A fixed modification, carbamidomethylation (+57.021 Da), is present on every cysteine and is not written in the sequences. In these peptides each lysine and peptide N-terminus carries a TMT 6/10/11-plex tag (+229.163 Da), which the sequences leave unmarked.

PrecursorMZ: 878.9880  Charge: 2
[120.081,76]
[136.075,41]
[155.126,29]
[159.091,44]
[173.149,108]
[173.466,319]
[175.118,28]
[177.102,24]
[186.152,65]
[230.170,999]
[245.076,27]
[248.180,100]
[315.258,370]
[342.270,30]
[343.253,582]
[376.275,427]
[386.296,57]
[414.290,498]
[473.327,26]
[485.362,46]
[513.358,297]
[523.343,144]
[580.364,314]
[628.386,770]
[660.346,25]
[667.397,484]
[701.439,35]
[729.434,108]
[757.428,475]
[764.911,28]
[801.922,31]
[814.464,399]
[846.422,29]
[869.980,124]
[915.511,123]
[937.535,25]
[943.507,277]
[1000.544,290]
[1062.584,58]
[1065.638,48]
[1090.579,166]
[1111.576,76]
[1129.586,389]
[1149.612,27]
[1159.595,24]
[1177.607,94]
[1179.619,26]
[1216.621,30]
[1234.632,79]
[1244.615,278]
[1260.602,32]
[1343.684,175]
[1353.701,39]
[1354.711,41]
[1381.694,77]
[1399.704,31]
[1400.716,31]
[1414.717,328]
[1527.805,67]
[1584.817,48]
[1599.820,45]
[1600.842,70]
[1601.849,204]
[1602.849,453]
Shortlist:
  IAVDEWFSGFK	99%
Mods: only the fixed ones
Monoisotopic mass: 1755.9602 Da
Precursor error: +0.7 ppm
Explained intensity: 82%
Bonds covered: 10 of 10
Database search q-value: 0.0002
Protein match: 3-phytase (CTHT_0069970, G0SHG8)
Location: 291-301
Neutral mass: 1755.961 Da
Stretches of unproven order: none
Fragment ions: 120.08 is imm. F; 159.09 is imm. W; 230.17 is cleaved tag; 245.08 is internal DE; 315.26 is a1; 343.25 is b1; 376.28 is y1; 386.30 is a2; 414.29 is b2; 485.36 is a3; 513.36 is b3; 523.34 is y2; 580.36 is y3; 628.39 is b4; 667.40 is y4; 729.43 is a5; 757.43 is b5; 814.46 is y5; 869.98 is prec-H2O^2+; 915.51 is a6; 943.51 is b6; 1000.54 is y6; 1062.58 is a7; 1090.58 is b7; 1111.58 is y7-H2O; 1129.59 is y7; 1149.61 is a8; 1159.60 is b8-H2O; 1177.61 is b8; 1216.62 is b9-H2O; 1234.63 is b9; 1244.62 is y8; 1343.68 is y9; 1353.70 is a10; 1354.71 is a10 iso1; 1381.69 is b10; 1414.72 is y10

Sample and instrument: The sample material stems from Thermochaetoides thermophila. Experimental condition: strain: CGMCC 3.17990; material: mycelium; medium: CCM medium; time: 3 days growth; temperature: 30, 50 and 55 °C mixed in one TMT set; fraction: 15. Cleavage enzyme: trypsin. Mass spectrometer: Q Exactive Plus. Fragmentation method: HCD.